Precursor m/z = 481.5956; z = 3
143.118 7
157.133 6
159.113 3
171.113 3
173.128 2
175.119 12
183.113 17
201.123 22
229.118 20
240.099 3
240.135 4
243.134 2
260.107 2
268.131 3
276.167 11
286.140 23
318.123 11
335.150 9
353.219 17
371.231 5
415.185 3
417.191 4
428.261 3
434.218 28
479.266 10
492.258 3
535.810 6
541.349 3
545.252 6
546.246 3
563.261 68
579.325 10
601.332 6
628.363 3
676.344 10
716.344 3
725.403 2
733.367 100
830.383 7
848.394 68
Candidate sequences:
* GDLSISQVSARPGR, 90%
Molecular formula: C59H103N21O21; Monoisotopic mass: 1441.7637 Da; Mass error: +0.9 ppm; Explained intensity: 12%; Backbone bonds with an ion: 4 of 13; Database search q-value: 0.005; Source protein: Conserved protein (Rv0074, O53619); Protein's organism: Mycobacterium tuberculosis; Observed mass: 1441.765 Da; Order not fixed by the main ion series: G1-L3, S6-G13
Ions assigned: 175.119 y1 +R; 479.266 y9²⁺; 535.810 y10²⁺ +I; 579.325 y11²⁺ +S; 286.140 b3 +GDL; 725.403 y7-NH3; 268.131 b3-H2O
Looks chimeric with: LDGLEVC(cam)R (2+, m/z 481.24): 229.118 b2; 335.150 y2; 434.218 y3; 563.261 y4; 676.344 y5; 733.367 y6; 848.394 y7

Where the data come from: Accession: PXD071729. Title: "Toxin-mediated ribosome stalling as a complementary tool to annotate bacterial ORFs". Species: Mycobacterium tuberculosis H37Rv. Enzyme: trypsin. Instrument = Orbitrap Eclipse.